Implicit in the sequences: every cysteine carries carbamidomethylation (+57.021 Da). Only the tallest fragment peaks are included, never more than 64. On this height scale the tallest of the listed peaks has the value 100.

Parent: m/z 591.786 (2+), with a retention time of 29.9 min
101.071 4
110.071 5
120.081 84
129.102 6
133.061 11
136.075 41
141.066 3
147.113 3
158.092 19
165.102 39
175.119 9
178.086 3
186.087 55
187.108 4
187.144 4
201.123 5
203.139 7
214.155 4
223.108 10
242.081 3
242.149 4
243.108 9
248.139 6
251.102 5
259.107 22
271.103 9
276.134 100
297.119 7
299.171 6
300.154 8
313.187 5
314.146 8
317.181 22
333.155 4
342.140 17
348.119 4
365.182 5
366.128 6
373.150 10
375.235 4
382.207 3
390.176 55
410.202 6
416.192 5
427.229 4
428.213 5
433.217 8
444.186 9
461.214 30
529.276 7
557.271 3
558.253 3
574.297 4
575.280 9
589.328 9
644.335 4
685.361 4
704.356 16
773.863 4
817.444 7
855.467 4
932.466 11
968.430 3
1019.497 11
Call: YSDLDVDTVR
Conf.: 0.99
Modifications: none
Formula: C50H79N13O20
Calculated monoisotopic mass: 1181.5564 Da
Backbone bonds with an ion: 7 of 9
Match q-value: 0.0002
Protein's organism: Mycobacterium tuberculosis
Precursor neutral mass: 1181.557 Da
Residues whose order the peaks leave open: V6-D7, T8-V9
Fragment ions: [(136.075, "Imm-Y"), (158.092, "y1-NH3+"), (175.119, "y1+"), (223.108, "a2+"), (251.102, "b2+"), (348.119, "b3-H2O+"), (366.128, "b3+"), (375.235, "y3+"), (589.328, "y5+"), (704.356, "y6+"), (817.444, "y7+"), (932.466, "y8+"), (1019.497, "y9+")]

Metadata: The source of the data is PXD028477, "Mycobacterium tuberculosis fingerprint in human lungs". The study covers Homo sapiens and Mycobacterium tuberculosis H37Rv. Experimental condition: material: exhaled breath condensate; extract: total protein, trypsin digest. Cleaved with trypsin. Acquisition instrument: Q Exactive HF-X.